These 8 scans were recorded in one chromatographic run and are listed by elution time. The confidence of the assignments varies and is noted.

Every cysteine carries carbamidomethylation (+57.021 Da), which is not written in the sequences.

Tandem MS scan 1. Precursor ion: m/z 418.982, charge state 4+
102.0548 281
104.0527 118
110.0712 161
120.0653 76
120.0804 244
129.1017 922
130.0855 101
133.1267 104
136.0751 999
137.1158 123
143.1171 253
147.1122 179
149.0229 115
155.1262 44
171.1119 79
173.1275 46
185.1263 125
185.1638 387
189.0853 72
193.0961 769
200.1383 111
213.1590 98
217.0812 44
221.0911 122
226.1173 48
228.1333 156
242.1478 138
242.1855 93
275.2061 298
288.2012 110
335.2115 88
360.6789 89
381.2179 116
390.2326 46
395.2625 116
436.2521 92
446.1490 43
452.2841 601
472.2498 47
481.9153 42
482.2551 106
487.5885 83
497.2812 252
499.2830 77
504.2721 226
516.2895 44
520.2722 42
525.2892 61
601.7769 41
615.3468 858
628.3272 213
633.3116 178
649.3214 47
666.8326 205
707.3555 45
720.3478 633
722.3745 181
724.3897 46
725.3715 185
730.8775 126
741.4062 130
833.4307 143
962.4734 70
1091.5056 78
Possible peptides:
* VIKLQEELSENDKK - confident
Formula: C72H125N19O26
Measured neutral mass: 1671.899 Da
Peak identities: 102.05 -> E immonium | 129.10 -> y1-18 | 130.09 -> y1-17 | 147.11 -> y1 | 185.16 -> a2 | 213.16 -> b2 | 275.21 -> y2 | 360.68 -> y6^2 | 390.23 -> y3 | 446.15 -> int(SEND) | 487.59 -> y12^3 | 499.28 -> int(KLQE) | 504.27 -> y4 | 525.29 -> y13^3 | 601.78 -> y10-17^2 | 633.31 -> y5 | 666.83 -> y11^2 | 720.35 -> y6 | 722.37 -> y12-17^2 | 730.88 -> y12^2 | 833.43 -> y7 | 962.47 -> y8 | 1091.51 -> y9

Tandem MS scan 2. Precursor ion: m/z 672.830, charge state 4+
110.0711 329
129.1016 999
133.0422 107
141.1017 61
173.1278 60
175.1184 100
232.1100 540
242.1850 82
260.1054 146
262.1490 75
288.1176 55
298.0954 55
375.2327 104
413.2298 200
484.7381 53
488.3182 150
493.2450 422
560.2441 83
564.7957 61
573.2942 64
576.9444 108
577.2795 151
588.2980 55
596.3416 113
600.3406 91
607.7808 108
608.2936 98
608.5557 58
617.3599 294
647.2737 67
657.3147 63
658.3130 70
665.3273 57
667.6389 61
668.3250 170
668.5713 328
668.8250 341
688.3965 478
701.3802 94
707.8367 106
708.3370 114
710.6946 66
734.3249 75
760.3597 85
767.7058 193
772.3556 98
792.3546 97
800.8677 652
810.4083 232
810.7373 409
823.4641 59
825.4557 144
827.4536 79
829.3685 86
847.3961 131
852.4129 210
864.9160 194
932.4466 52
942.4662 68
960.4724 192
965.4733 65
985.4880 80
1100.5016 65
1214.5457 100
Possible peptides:
* CVKGDSLSLKGETVNDCHAEIISR - confident
Formula: C110H186N34O40S2
Measured neutral mass: 2687.291 Da
Peak identities: 110.07 -> H immonium | 133.04 -> a1 | 175.12 -> y1 | 232.11 -> a2 | 242.19 -> int(LK) | 260.11 -> b2 | 262.15 -> y2 | 288.12 -> int(GET) | 298.10 -> int(CH) | 375.23 -> y3 | 413.23 -> y7^2 | 484.74 -> y8-17^2 | 488.32 -> y4 | 493.25 -> y8^2 | 560.24 -> b5 | 564.80 -> b11-17^2 | 573.29 -> b11^2 | 576.94 -> y15^3 | 577.28 -> y15^3 iso1 | 600.34 -> y5-17 | 607.78 -> y10^2 | 617.36 -> y5 | 647.27 -> b6 | 657.31 -> y11^2 | 667.64 -> b18^3 | 668.33 -> precursor-18^4 | 668.57 -> precursor-17^4 | 668.83 -> precursor-17^4 iso1 | 688.40 -> y6 | 707.84 -> y12^2 | 708.34 -> y12^2 iso1 | 734.32 -> b20^3 | 760.36 -> b7 | 767.71 -> y21^3 | 772.36 -> y13^2 | 792.35 -> y14-17^2 | 800.87 -> y14^2 | 810.41 -> y22^3 | 810.74 -> y22^3 iso1 | 825.46 -> y7 | 829.37 -> b8-18 | 847.40 -> b8 | 852.41 -> b16^2 | 864.92 -> y15^2 | 942.47 -> b9-18 | 960.47 -> b9 | 985.49 -> y8 | 1100.50 -> y9 | 1214.55 -> y10

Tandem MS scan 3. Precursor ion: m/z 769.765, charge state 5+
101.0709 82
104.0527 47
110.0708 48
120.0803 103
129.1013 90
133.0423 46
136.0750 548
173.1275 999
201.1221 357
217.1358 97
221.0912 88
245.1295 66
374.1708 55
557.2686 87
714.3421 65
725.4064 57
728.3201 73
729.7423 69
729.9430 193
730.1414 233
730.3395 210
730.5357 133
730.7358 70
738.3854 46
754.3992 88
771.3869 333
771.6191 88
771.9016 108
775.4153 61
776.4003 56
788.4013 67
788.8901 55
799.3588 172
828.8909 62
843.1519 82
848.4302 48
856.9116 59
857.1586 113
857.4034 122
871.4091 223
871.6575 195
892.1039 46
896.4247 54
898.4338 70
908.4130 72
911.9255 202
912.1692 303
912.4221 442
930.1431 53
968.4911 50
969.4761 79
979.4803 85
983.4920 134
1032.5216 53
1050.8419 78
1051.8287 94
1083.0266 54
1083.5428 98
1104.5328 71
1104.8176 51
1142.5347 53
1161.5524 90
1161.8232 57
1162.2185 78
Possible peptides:
* TVYGGGCSEM(ox)LMAHAVTQLANRTPGKEAVAMESYAK - tentative
* TVYGGGCSEMLM(ox)AHAVTQLANRTPGKEAVAMESYAK - tentative
Same sequence; the site is what is uncertain.
Measured neutral mass: 3843.789 Da
Peak identities under the best match: 101.07 -> Q immonium | 104.05 -> M immonium | 110.07 -> H immonium | 129.10 -> y1-18 | 133.04 -> C(cam) immonium | 136.08 -> Y immonium | 173.13 -> a2 | 201.12 -> b2 | 728.32 -> y6 | 729.74 -> y34^5 | 729.94 -> y34^5 iso1 | 730.14 -> y34^5 iso2 | 730.34 -> y34^5 iso3 | 799.36 -> y7 | 848.43 -> y24^3 | 892.10 -> y25^3 | 898.43 -> y8 | 968.49 -> y18^2 | 969.48 -> y9 | 1032.52 -> y19^2 | 1050.84 -> y29^3

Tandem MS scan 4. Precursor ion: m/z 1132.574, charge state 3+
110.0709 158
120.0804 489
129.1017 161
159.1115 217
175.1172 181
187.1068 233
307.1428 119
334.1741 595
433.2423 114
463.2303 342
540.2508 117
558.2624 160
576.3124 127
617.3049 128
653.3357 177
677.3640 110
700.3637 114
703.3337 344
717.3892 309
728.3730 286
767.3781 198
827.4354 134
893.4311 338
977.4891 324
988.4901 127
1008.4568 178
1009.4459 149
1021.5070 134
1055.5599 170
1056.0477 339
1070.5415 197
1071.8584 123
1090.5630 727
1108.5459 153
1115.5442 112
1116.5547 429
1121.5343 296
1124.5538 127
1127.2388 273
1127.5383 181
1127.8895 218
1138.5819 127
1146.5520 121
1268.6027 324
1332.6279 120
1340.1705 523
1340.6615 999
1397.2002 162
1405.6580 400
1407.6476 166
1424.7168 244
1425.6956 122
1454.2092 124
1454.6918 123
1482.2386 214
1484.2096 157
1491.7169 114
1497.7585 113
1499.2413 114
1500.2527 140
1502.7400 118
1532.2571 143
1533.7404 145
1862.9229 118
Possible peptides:
* SVFVGNLPYKVEESAIEKHFLDCGSIMAVR - fairly confident
Formula: C152H239N39O45S2
Measured neutral mass: 3394.700 Da
Peak identities: 110.07 -> H immonium | 120.08 -> F immonium | 159.11 -> a2 | 175.12 -> y1 | 187.11 -> b2 | 334.17 -> b3 | 433.24 -> b4 | 700.36 -> b7-17 | 703.33 -> y12^2 | 717.39 -> b7 | 767.38 -> y13^2 | 893.43 -> y8 | 977.49 -> b9 | 1008.46 -> y9 | 1021.51 -> y27^3 | 1055.56 -> b19-18^2 | 1056.05 -> b19-17^2 | 1070.54 -> y28^3 | 1121.53 -> y10 | 1268.60 -> y11 | 1340.17 -> y23^2 | 1340.66 -> y23^2 iso1 | 1405.66 -> y12 | 1482.24 -> y26^2 | 1533.74 -> y13 | 1862.92 -> b17

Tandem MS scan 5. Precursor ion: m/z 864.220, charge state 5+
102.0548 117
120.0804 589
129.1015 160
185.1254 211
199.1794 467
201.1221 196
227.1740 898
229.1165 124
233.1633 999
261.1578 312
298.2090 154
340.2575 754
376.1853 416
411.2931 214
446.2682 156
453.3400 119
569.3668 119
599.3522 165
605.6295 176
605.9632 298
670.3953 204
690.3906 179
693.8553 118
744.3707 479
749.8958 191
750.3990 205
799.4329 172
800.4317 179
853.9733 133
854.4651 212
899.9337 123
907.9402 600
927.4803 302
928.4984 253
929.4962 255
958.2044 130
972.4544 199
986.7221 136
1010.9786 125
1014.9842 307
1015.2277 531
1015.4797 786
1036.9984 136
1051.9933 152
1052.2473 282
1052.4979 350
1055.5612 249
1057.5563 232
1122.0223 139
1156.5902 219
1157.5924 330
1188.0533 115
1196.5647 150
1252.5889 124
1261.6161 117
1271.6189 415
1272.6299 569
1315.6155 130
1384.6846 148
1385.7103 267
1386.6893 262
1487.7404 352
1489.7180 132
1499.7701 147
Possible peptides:
* IFDIDEAEEGVKDLKIESDVQEPTEPEDDLDIMLGNKK - tentative
Measured neutral mass: 4316.064 Da
Peak identities: 102.05 -> E immonium | 120.08 -> F immonium | 129.10 -> y1-18 | 233.16 -> a2 | 261.16 -> b2 | 376.19 -> b3 | 446.27 -> y4 | 605.63 -> y16^3 | 605.96 -> y16^3 iso1 | 690.39 -> y6 | 744.37 -> y13^2 | 907.94 -> y16^2 | 972.45 -> y17^2 | 1487.74 -> y13

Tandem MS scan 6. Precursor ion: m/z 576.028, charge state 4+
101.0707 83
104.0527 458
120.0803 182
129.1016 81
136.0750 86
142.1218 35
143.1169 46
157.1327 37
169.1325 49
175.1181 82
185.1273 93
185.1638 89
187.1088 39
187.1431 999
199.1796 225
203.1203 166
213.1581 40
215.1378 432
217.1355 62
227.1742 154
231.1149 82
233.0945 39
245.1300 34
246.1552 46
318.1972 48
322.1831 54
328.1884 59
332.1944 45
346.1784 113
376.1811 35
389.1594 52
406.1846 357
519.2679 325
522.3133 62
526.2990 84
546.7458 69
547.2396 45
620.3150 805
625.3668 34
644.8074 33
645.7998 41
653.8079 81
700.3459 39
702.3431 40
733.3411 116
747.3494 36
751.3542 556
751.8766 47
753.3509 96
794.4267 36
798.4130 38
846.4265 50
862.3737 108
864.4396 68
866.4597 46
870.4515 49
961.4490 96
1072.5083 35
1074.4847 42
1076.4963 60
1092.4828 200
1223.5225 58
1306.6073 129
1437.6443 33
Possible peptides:
* TIMVDDSKTVTDMLMTICAR - confident
Formula: C94H165N25O33S4
Measured neutral mass: 2300.083 Da
Peak identities: 104.05 -> M immonium | 175.12 -> y1 | 187.14 -> a2 | 203.12 -> int(MV-28) | 215.14 -> b2 | 217.14 -> int(IM-28) | 231.11 -> int(MV) | 233.09 -> int(MT) | 245.13 -> int(IM) | 246.16 -> y2 | 346.18 -> b3 | 376.18 -> y6^2 | 389.16 -> y3-17 | 406.18 -> y3 | 519.27 -> y4 | 546.75 -> y9-18^2 | 547.24 -> y9-17^2 | 620.32 -> y5 | 644.81 -> b12-18^2 | 653.81 -> b12^2 | 733.34 -> y6-18 | 751.35 -> y6 | 846.43 -> y7-18 | 864.44 -> y7 | 1306.61 -> b12 | 1437.64 -> b13

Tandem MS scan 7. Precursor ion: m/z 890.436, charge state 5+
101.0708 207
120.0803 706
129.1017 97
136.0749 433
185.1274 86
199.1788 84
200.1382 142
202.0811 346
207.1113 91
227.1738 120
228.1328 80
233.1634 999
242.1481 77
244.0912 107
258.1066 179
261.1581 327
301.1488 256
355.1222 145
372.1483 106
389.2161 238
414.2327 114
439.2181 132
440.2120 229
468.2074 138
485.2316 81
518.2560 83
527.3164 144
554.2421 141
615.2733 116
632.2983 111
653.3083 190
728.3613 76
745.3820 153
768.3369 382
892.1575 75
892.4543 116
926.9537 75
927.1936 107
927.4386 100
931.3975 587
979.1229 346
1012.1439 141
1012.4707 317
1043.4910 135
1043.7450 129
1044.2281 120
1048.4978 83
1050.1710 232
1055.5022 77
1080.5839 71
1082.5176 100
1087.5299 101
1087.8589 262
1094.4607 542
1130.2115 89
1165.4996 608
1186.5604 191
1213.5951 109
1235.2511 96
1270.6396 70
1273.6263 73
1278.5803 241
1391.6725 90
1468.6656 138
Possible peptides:
* FIQENIFGICPHMTEDNKDLIQGKDLLIAYYDVDYEK - fairly confident
Formula: C201H303N47O63S2
Measured neutral mass: 4447.144 Da
Peak identities: 101.07 -> Q immonium | 120.08 -> F immonium | 129.10 -> y1-18 | 136.07 -> Y immonium | 185.13 -> int(IA) | 199.18 -> int(LI-28) | 200.14 -> int(NI-28) | 227.17 -> int(LI) | 228.13 -> int(NI) | 233.16 -> a2 | 242.15 -> int(IQ) | 244.09 -> int(EN) | 258.11 -> int(QE) | 261.16 -> b2 | 301.15 -> int(GKD) | 372.15 -> int(QEN) | 389.22 -> b3 | 414.23 -> int(GKDL) | 439.22 -> y3 | 485.23 -> int(IQEN) | 518.26 -> b4 | 554.24 -> y4 | 615.27 -> b5-17 | 632.30 -> b5 | 653.31 -> y5 | 728.36 -> b6-17 | 745.38 -> b6 | 768.34 -> y6 | 892.45 -> b7 | 931.40 -> y7 | 1094.46 -> y8 | 1165.50 -> y9 | 1235.25 -> y31^3 | 1278.58 -> y10 | 1391.67 -> y11

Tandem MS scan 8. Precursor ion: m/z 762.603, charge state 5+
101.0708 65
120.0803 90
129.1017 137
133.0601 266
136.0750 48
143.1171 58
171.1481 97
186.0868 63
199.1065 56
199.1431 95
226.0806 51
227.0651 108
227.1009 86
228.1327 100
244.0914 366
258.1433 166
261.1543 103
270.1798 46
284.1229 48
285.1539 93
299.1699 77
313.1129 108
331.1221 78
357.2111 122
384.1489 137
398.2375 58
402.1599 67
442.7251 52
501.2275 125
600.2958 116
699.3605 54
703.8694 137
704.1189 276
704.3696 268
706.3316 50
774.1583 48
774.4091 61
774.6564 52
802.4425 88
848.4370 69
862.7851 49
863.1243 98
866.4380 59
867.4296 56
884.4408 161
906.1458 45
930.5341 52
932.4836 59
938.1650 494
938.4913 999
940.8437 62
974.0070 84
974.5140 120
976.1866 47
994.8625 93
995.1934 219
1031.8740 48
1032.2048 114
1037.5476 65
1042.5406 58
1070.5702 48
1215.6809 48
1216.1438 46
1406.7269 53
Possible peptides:
* DQSAVVVQGLPEGVAFKHPENYDLATLKWILENK - fairly confident
Formula: C174H270N44O52
Measured neutral mass: 3807.979 Da
Peak identities: 101.07 -> Q immonium | 120.08 -> F immonium | 129.10 -> y1-18 | 136.08 -> Y immonium | 226.08 -> b2-18 | 227.07 -> b2-17 | 228.13 -> int(GVA) | 244.09 -> b2 | 258.14 -> int(SAV) | 261.15 -> y2 | 270.18 -> int(AVV) | 284.12 -> int(PEG) | 285.15 -> int(VQG) | 299.17 -> int(QGL) | 313.11 -> b3-18 | 331.12 -> b3 | 357.21 -> int(SAVV) | 384.15 -> b4-18 | 398.24 -> int(VQGL) | 402.16 -> b4 | 501.23 -> b5 | 600.30 -> b6 | 699.36 -> b7 | 802.44 -> y6 | 862.79 -> y22^3 | 863.12 -> y22^3 iso1 | 866.44 -> b9-18 | 884.44 -> b9 | 930.53 -> y7 | 938.17 -> y24^3 | 938.49 -> y24^3 iso1 | 974.01 -> y16^2 | 974.51 -> y16^2 iso1 | 994.86 -> y26^3 | 995.19 -> y26^3 iso1 | 1037.55 -> y27^3 | 1042.54 -> y17^2 | 1070.57 -> y28^3 | 1406.73 -> y24^2

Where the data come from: Organism: Homo sapiens. Experimental condition: extract: whole proteome; method: triplex SILAC (light/medium/heavy), basic reversed-phase fractionation, Q Exactive; silac mix: light lenalidomide 1 uM, medium lenalidomide 10 uM, heavy DMSO; fraction: 22. Digest: trypsin. Which fragmentation method? HCD.